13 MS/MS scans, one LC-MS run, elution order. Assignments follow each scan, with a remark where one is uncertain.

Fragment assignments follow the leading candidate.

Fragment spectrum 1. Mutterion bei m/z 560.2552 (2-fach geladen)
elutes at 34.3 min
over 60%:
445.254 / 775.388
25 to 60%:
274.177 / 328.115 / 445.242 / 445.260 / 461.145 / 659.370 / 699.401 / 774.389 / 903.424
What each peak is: 445.254 [y4], 774.389 [y7], 903.424 [y8], 461.145 [b4], 328.115 [b3-18]
Interpretation: DTEDVDAAQR [strong]
Calculated mass: 1118.4840 Da
Intensity explained: 46%
Bonds covered: 4 of 9
Observed mass: 1118.496 Da

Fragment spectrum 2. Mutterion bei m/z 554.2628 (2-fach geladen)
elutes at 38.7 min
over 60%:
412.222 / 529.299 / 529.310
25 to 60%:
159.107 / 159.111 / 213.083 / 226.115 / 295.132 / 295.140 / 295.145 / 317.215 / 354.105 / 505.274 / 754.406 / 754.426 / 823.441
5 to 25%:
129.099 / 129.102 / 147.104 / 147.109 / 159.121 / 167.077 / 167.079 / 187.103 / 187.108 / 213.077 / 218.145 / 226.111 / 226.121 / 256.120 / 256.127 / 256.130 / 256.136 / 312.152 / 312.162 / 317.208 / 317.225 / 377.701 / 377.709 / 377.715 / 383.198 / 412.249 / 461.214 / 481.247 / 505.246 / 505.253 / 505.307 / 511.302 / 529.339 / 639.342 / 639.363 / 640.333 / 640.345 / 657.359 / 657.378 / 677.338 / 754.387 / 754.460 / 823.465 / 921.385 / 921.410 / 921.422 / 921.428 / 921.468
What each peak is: 317.215 [y3], 529.299 [y5], 657.359 [y6], 754.406 [y7], 377.709 [y7(2+)], 921.410 [y8], 461.214 [y8(2+)], 187.108 [b2], 354.105 [b3], 129.102 [y1-18], 639.342 [y6-18], 640.333 [y6-17], 823.441 [y8-98], 412.222 [y8-98(2+)], 256.130 [b3-98], 481.247 [b5-98], 159.111 [a2], 505.274 [parent-98(2+)]
Interpretation: SVS[Phospho]PQPDVAK [very strong]
Calculated mass: 1106.5009 Da
Intensity explained: 40%
Bonds covered: 5 of 9
Observed mass: 1106.511 Da

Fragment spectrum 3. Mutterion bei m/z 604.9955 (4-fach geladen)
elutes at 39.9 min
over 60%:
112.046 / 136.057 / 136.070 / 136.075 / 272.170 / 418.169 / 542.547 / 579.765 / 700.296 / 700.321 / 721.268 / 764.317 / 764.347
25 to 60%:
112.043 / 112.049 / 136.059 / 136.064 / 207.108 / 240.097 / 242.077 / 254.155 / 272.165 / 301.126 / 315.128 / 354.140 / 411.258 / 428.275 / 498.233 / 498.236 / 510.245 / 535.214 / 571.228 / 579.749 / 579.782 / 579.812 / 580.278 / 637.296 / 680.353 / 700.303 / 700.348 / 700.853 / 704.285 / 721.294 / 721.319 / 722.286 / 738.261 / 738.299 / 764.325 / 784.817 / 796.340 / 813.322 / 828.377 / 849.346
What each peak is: 272.170 [y2], 428.275 [y3], 680.353 [y5], 498.236 [y8(2+)], 579.765 [y9(2+)], 784.817 [y13(2+)], 813.322 [y14(2+)], 542.547 [y14(3+)], 535.214 [b5], 721.268 [b7], 849.346 [b9], 700.303 [y12-98(2+)], 764.325 [y14-98(2+)], 828.377 [y16-98(2+)], 315.128 [GQE internal], 136.075 [imm. Y]
Interpretation: YADGQEGAGAGS[Phospho]DYGEEHDRPR [very strong]
Calculated mass: 2415.9353 Da
Intensity explained: 31%
Bonds covered: 9 of 21
Observed mass: 2415.953 Da

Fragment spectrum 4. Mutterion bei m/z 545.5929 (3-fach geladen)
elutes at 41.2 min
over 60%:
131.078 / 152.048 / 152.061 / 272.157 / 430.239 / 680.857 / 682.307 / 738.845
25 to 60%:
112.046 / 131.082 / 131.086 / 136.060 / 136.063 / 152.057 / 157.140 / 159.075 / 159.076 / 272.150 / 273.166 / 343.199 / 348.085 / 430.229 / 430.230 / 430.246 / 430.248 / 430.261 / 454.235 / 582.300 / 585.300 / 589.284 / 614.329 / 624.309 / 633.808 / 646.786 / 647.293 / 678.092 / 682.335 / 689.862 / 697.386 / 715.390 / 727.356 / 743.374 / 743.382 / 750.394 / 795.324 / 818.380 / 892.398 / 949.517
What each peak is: 430.239 [y4], 892.398 [y8], 646.786 [y11(2+)], 682.307 [y12(2+)], 738.845 [y13(2+)], 159.076 [b2], 272.157 [b3], 343.199 [b4], 614.329 [b6], 743.374 [b7], 689.862 [y13-98(2+)], 131.082 [a2], 647.293 [y11(2+) iso1]
Interpretation: SALADREPPTS[Phospho]PSAR [moderate]; SALADREPPT[Phospho]SPSAR [very weak]
Same sequence; the site is what is uncertain.
Observed mass: 1633.757 Da

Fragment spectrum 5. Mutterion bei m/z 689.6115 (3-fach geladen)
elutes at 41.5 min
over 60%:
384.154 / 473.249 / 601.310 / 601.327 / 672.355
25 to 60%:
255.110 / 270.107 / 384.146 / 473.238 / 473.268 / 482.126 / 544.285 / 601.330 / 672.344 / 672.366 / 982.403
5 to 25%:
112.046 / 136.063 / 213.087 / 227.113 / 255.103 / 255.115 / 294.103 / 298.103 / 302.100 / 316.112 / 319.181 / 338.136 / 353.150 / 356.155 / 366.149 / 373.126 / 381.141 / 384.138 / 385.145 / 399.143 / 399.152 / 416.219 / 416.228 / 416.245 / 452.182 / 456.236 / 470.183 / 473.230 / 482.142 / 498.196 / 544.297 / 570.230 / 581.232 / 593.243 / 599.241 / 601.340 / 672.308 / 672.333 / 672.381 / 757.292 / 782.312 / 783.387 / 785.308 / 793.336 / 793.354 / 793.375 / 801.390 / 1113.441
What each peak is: 416.228 [y4], 473.249 [y5], 544.285 [y6], 601.310 [y7], 672.344 [y8], 801.390 [y9], 793.336 [y17(2+)], 482.126 [b5], 783.387 [y9-18], 255.110 [b4-98], 384.154 [b5-98], 270.107 [PDG internal], 302.100 [DGE internal], 399.152 [EPDG internal]
Interpretation: GGS[Phospho]AEPDGEAEGEEAGAGPGSR [strong]
Calculated mass: 2065.7862 Da
Intensity explained: 35%
Bonds covered: 7 of 21
Observed mass: 2065.813 Da

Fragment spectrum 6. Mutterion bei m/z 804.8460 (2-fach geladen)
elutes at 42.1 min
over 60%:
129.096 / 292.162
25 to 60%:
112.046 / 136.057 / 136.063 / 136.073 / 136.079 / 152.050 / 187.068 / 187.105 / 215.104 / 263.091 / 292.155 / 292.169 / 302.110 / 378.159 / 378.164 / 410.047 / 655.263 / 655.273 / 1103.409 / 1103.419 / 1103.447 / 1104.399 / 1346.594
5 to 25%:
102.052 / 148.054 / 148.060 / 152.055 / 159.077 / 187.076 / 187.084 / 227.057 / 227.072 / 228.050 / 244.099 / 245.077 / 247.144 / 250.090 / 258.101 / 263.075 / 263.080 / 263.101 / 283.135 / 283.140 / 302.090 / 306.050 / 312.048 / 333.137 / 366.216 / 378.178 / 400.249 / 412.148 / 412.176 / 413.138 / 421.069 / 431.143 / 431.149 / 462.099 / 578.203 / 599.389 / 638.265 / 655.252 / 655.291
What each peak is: 148.060 [y1], 263.091 [y2], 578.203 [y5], 1103.409 [y11], 215.104 [b2], 378.164 [b3], 1346.594 [b13], 245.077 [y2-18], 431.143 [y4-18], 187.105 [a2], 136.079 [imm. Y]
Interpretation: DVYKPGQEGGEGEDE [strong]
Calculated mass: 1607.6587 Da
Intensity explained: 21%
Bonds covered: 6 of 14
Observed mass: 1607.677 Da

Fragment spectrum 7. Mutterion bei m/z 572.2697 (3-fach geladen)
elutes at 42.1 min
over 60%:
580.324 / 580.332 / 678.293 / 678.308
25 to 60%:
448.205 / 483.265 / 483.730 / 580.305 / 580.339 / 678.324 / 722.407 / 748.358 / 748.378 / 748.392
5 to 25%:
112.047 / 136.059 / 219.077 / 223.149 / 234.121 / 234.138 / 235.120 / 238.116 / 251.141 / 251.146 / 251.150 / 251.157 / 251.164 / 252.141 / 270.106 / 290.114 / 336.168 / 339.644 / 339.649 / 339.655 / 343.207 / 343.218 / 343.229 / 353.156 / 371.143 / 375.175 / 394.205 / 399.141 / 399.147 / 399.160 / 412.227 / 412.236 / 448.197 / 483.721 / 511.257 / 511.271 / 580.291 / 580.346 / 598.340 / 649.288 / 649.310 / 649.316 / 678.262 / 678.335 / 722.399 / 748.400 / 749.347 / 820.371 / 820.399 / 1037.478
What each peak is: 343.207 [y3], 678.293 [y6], 339.649 [y6(2+)], 749.347 [y7], 375.175 [y7(2+)], 820.371 [y8], 251.150 [b2], 649.288 [b6], 748.358 [b7], 448.205 [b8(2+)], 483.721 [b9(2+)], 1037.478 [b10], 412.227 [y4-98], 483.265 [y5-98], 580.324 [y6-98], 722.399 [y8-98], 270.106 [PGD internal], 290.114 [M[Oxidation]AA internal]
Interpretation: LHPGDEVM[Oxidation]AAPAS[Phospho]PAR [very strong]
Calculated mass: 1713.7546 Da
Intensity explained: 35%
Bonds covered: 7 of 15
Observed mass: 1713.787 Da

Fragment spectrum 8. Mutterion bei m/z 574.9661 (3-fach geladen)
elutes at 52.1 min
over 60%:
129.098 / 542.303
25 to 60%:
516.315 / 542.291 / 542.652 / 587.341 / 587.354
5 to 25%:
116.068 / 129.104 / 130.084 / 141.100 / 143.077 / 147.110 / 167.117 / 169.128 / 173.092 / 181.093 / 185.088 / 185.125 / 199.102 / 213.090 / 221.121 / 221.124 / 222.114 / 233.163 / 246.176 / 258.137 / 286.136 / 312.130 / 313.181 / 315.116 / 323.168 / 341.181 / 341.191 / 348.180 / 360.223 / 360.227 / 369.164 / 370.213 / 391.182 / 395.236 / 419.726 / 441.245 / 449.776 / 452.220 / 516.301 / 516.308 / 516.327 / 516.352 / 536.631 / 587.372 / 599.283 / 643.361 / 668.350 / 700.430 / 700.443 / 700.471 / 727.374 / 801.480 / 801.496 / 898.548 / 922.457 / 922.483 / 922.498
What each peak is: 246.176 [y2], 360.223 [y3], 516.315 [y5], 587.354 [y6], 700.430 [y7], 801.480 [y8], 898.548 [y9], 449.776 [y9(2+)], 129.104 [y1-18], 213.090 [b2-98], 341.181 [b3-98], 727.374 [b6-98], 542.303 [parent-98(3+)]
Interpretation: [Acetyl]-ST[Phospho]KEEKPTLAGVNVK [weak]; [Acetyl]-S[Phospho]TKEEKPTLAGVNVK [weak]
Same sequence; the site is what is uncertain.
Observed mass: 1721.876 Da

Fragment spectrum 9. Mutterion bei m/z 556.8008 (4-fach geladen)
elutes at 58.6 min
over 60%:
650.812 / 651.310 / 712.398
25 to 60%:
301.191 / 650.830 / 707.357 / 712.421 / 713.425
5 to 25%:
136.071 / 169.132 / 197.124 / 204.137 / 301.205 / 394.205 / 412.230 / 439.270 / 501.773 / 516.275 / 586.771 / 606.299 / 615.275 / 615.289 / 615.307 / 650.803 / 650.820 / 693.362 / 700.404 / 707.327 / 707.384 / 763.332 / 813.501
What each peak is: 204.137 [y2], 301.191 [y3], 516.275 [y5], 712.398 [y7], 763.332 [b6], 586.771 [b11(2+)], 615.289 [b12(2+)], 650.812 [b13(2+)], 707.357 [b14(2+)], 693.362 [b21(3+)], 606.299 [b12-18(2+)], 651.310 [b13(2+) iso1]
Interpretation: RGRS[Phospho]PEPVAAAGAIVPVSQPGK [strong]
Calculated mass: 2223.1525 Da
Intensity explained: 50%
Bonds covered: 10 of 21
Observed mass: 2223.174 Da

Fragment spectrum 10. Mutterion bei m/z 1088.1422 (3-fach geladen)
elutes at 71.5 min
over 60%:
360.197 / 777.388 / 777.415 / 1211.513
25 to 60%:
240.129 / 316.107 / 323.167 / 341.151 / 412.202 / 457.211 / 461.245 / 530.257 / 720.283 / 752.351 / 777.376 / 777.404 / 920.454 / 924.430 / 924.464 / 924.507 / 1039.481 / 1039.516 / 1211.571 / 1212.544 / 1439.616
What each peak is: 360.197 [y3], 461.245 [y4], 777.388 [y8], 924.464 [y9], 1039.481 [y10], 1211.513 [y12], 1439.616 [y14], 323.167 [y6-18(2+)], 341.151 [b3-18]
Interpretation: ETQKEAT[Phospho]PAAEDDLEDDLGDDFGGTTTQGR [weak]; ET[Phospho]QKEATPAAEDDLEDDLGDDFGGTTTQGR [very weak]
Same sequence; the site is what is uncertain.
Observed mass: 3261.405 Da

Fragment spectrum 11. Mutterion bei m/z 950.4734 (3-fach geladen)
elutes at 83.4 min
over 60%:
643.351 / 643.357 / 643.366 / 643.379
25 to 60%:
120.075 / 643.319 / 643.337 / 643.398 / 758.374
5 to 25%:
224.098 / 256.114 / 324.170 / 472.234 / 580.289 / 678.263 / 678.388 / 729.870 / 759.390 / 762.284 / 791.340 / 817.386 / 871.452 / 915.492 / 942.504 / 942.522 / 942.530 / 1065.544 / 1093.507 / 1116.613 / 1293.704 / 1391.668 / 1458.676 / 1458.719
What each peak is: 643.351 [y6], 758.374 [y7], 871.452 [y8], 942.504 [y9], 1458.719 [y15], 729.870 [y15(2+)], 678.263 [b7], 791.340 [b8], 1391.668 [b14]
Interpretation: IPGGS[Phospho]ADLTSLLGEPGTSSSAIDPATQAR [moderate]; IPGGSADLTS[Phospho]LLGEPGTSSSAIDPATQAR [very weak]; IPGGSADLT[Phospho]SLLGEPGTSSSAIDPATQAR [very weak]
Same sequence; the site is what is uncertain.
Observed mass: 2848.398 Da

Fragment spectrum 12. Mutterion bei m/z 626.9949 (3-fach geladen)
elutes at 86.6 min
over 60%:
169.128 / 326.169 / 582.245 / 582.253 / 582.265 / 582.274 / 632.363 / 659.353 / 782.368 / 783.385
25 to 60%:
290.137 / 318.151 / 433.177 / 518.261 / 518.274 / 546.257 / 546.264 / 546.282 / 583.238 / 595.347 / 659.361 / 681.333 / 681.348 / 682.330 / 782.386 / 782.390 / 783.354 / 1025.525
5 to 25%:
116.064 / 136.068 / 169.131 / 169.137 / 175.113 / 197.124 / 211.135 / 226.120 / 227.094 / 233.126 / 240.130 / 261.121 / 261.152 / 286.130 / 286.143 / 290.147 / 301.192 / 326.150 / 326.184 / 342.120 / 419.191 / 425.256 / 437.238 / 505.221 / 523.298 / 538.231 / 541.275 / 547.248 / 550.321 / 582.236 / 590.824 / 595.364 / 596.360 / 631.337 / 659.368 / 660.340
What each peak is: 290.147 [y2], 419.191 [y3], 582.253 [y4], 681.333 [y5], 782.368 [y6], 318.151 [b3], 433.177 [b4], 546.257 [b5], 659.353 [b6], 595.347 [b6-64]
Interpretation: M[Oxidation]IGDIIPVEITVYEDR [very strong]
Calculated mass: 1877.9445 Da
Intensity explained: 22%
Bonds covered: 9 of 15
Observed mass: 1877.963 Da

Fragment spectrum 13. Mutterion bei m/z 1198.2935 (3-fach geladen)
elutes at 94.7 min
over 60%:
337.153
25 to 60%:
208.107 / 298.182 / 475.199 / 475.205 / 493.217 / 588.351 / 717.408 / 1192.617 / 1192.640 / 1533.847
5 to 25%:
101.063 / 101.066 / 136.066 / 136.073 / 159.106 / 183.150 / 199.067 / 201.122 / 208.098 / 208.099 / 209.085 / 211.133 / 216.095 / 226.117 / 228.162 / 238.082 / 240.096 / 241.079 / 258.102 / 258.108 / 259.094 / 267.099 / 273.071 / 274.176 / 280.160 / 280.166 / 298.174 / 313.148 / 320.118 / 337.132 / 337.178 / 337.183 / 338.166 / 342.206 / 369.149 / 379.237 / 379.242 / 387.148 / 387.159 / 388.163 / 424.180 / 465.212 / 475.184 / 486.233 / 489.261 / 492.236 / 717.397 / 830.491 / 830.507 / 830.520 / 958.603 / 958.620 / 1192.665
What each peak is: 588.351 [y5], 717.397 [y6], 226.117 [b2], 208.107 [b2-18], 337.153 [b3-17], 424.180 [b4-17], 1192.617 [parent-17(3+)], 280.166 [SPL-18 internal], 298.174 [SPL internal], 313.148 [PQS internal], 387.148 [EEQ internal]
Interpretation: QPQSSPLSVEEQVASLYAGTNGYLDKLEVSQVR [weak]
Observed mass: 3591.859 Da

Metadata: The sample comes from Chlamydomonas reinhardtii. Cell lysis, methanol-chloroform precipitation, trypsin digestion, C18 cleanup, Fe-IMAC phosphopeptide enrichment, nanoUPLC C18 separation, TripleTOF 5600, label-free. Proteolysis: trypsin. Instrument of acquisition: TripleTOF 5600.